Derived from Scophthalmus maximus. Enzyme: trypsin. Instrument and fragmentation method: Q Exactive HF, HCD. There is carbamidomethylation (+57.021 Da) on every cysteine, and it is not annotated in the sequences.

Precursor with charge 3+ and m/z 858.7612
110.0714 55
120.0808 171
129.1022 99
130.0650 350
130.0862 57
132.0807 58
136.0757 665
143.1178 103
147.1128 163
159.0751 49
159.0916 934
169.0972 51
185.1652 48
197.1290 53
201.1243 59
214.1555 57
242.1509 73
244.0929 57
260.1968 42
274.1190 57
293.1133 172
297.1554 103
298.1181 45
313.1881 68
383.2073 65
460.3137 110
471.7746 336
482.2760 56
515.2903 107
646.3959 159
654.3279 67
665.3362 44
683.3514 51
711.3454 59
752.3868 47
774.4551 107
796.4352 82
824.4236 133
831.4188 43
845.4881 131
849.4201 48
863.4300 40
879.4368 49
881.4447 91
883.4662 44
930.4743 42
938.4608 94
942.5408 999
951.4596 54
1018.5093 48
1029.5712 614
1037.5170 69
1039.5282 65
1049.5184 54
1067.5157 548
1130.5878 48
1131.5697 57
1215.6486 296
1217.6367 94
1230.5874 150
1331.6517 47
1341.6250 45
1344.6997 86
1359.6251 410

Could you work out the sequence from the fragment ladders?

Precursor (3+) at m/z 858.7612: neutral mass 2573.262 Da.

y ladder as read from the C-terminus, with water plus a proton (19.018) as the base:
y1 147.1128: +128.0950 = K
y2 260.1968: +113.0840 = L/I
y4 460.3137: +200.1169 = a mass that would fit L/I + S, or T + V
y5 646.3959: +186.0822 = W
y6 774.4551: +128.0592 = Q
y7 845.4881: +71.0330 = A
y8 942.5408: +97.0527 = P
y9 1029.5712: +87.0304 = S
y10 1215.6486: +186.0774 = W
y11 1344.6997: +129.0511 = E
Whole peptide (MH+) minus the last y ion: 1229.57 = a stretch of undetermined residues

b series, N-terminal residue first, counted from a proton (1.007):
b(n) 383.2073: +382.2000 = a stretch of undetermined residues
b(n) 482.2760: +99.0687 = V
b(n) 654.3279: +172.0519 = a mass that would fit D + G
b(n) 711.3454: +57.0175 = G
b(n) 824.4236: +113.0782 = L/I
b(n) 881.4447: +57.0211 = G
b(n) 1067.5157: +186.0710 = a mass that would fit W, or A + D, or E + G
b(n) 1230.5874: +163.0717 = Y
b(n) 1359.6251: +129.0377 = E

That gives <382.2000>V<172.0519>GLG<186.0710>YEWSPAQW<200.1169>LK; these steps do not settle the rest. Leu and Ile weigh the same, so both are written L.

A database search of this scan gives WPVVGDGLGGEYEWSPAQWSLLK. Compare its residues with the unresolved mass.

382.2000: WPV, 382.200 by calculation
172.0519: GD, 172.048 by calculation
186.0710: GE, 186.064 by calculation
200.1169: SL, 200.116 by calculation
Calculated mass 2573.259 Da; observed 2573.262 Da.

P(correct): 0.90
Competing matches: PWVVGDGLGGEYEWSPAQWSLLK (0.05)
Assigned peaks, assuming the first: 147.1128 -> y1, 260.1968 -> y2, 460.3137 -> y4, 646.3959 -> y5, 774.4551 -> y6, 845.4881 -> y7, 942.5408 -> y8, 471.7746 -> y8²⁺, 1029.5712 -> y9, 515.2903 -> y9²⁺, 1215.6486 -> y10, 1344.6997 -> y11, 383.2073 -> b3, 482.2760 -> b4, 654.3279 -> b6, 711.3454 -> b7, 824.4236 -> b8, 881.4447 -> b9, 1067.5157 -> b11, 1230.5874 -> b12, 1359.6251 -> b13, 129.1022 -> y1-H2O, 130.0862 -> y1-NH3, 1341.6250 -> b13-H2O, 683.3514 -> a7, 796.4352 -> a8, 169.0972 -> int PA, 197.1290 -> int PV, 201.1243 -> int SL, 244.0929 -> int GGE, 274.1190 -> int WS, 293.1133 -> int EY, 297.1554 -> int PAQ, 136.0757 -> imm Y, 159.0916 -> imm W